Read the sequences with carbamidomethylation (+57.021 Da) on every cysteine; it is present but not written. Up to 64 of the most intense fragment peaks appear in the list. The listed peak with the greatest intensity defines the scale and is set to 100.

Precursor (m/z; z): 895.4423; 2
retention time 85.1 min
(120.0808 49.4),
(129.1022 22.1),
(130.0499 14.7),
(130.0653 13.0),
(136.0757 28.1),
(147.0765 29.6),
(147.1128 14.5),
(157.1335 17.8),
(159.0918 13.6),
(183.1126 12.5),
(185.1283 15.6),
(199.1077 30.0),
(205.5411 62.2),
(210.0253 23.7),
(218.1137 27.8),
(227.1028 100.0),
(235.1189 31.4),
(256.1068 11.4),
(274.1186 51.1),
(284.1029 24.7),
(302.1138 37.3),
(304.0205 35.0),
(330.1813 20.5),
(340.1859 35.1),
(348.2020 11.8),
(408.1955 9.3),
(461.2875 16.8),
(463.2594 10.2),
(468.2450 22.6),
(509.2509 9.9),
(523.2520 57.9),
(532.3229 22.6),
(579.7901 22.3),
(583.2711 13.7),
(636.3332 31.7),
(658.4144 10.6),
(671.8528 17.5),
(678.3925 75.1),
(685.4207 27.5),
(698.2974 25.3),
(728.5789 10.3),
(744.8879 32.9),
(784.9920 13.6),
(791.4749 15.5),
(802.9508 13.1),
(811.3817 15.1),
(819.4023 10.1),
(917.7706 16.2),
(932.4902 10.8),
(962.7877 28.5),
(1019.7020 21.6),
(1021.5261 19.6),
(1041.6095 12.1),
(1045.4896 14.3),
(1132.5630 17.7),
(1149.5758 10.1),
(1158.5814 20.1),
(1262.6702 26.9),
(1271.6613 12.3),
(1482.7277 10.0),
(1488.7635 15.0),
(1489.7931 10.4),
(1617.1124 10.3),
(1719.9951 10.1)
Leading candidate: DWPELQDDIPHILAQ
Assignment confidence: near certain
Mods: none | Precursor error: +1.0 ppm | Bonds covered: 8 of 14 | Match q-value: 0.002 | Species: Homo sapiens | Observed mass: 1788.870 Da | Specificity: one end was not made by the enzyme
Interpreted peaks: 678.3925 (y6+) | 274.1186 (a2+) | 302.1138 (b2+) | 340.1859 (int PEL) | 744.8879 (y13++) | 147.0765 (y1+) | 218.1137 (y2+) | 1262.6702 (y11+) | 698.2974 (int PELQDD) | 284.1029 (b2-H2O+) | 532.3229 (int PHILA) | 468.2450 (int PELQ) | 1021.5261 (y9+) | 1132.5630 (y10-NH3+) | 461.2875 (int IPHI) | 791.4749 (y7+) | 1488.7635 (y13+) | 130.0499 (y1-NH3+) | 583.2711 (int PELQD) | 159.0918 (imm. W) | 348.2020 (int IPH) | 1149.5758 (y10+)

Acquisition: The material is from Homo sapiens. Protease for the digest: trypsin. Tandem mass spectra were obtained on Q Exactive HF by means of HCD fragmentation.